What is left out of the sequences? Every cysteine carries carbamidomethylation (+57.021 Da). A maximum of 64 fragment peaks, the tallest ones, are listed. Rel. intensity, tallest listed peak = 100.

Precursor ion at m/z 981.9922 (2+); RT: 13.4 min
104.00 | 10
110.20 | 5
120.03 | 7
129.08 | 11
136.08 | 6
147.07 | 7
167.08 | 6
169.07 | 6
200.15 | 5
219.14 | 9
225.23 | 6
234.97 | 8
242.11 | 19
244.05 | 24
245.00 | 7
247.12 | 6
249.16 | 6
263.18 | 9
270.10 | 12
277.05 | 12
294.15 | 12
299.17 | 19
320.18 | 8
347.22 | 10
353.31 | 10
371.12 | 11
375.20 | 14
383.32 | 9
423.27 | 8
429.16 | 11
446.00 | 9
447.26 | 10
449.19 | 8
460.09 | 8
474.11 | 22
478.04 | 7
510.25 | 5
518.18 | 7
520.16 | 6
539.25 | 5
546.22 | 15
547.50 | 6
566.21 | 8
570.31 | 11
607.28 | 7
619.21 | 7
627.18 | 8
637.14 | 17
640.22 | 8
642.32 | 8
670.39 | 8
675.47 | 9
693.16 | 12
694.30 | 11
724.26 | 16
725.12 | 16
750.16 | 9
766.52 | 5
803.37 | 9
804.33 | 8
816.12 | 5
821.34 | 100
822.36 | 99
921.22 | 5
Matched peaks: imm. M 104.00; imm. H 110.20; imm. F 120.03; b2 or y1-H2O 129.08; imm. Y 136.08; y1 147.07; b3 244.05; a4 347.22; b4 375.20; y3 423.27; b5 474.11; y4 570.31; y11^2 607.28; b6-H2O 619.21; y5 627.18; b6 637.14; y6 724.26; b7 750.16; y7-H2O 803.37; y7 821.34
Suggested sequence: AGDMVYIVGHVPPGFFEK
Chance of being right: 98%
Modifications: none
Cleavages seen: 11 of 17
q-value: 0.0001
Precursor neutral mass: 1961.970 Da
Residues whose order the peaks leave open: A1-D3, V8-V11, F16-E17

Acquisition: Peptides were produced with trypsin as the protease. The mass spectrometer was Orbitrap Fusion Lumos. Fragments were measured at unit resolution, so match them within 0.5 m/z.